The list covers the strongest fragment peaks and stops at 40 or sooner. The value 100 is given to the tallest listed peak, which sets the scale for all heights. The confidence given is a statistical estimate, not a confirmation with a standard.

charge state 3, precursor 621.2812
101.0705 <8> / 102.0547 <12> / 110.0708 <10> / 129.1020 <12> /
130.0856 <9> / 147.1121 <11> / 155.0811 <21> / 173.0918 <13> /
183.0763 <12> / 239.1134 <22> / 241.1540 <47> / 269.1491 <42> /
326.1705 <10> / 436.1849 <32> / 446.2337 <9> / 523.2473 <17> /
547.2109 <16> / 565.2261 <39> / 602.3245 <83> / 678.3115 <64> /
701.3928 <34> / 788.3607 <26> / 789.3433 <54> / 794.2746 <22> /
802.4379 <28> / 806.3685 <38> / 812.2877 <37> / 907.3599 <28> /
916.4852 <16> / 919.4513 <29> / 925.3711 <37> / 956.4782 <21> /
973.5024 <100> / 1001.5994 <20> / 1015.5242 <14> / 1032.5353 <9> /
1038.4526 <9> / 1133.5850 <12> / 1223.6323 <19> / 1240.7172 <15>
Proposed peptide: EADEM[Oxidation]HTLLQLEC[Carbamidomethyl]EK [99%]
Modifications: oxidation on M5 and carbamidomethylation on C13
Calculated monoisotopic mass: 1860.8234 Da
Precursor error: -0.9 ppm
Explained intensity: 48%
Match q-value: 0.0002
Peaks accounted for: 101.0705 is imm Q; 102.0547 is a(1); 110.0708 is imm H; 129.1020 is y(1)-H2O; 130.0856 is y(1)-NH3; 147.1121 is y(1); 173.0918 is a(2); 183.0763 is b(2)-H2O; 239.1134 is int HT; 436.1849 is y(3); 547.2109 is y(4)-H2O; 565.2261 is y(4); 678.3115 is y(5); 788.3607 is y(6)-H2O; 789.3433 is y(6)-NH3; 806.3685 is y(6); 812.2877 is b(7)-H2O; 919.4513 is y(7); 925.3711 is b(8)-H2O; 1032.5353 is y(8); 1038.4526 is b(9)-H2O; 1133.5850 is y(9)

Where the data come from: Proteins were subjected to digestion with trypsin. The instrument in this experiment was Orbitrap Fusion Lumos.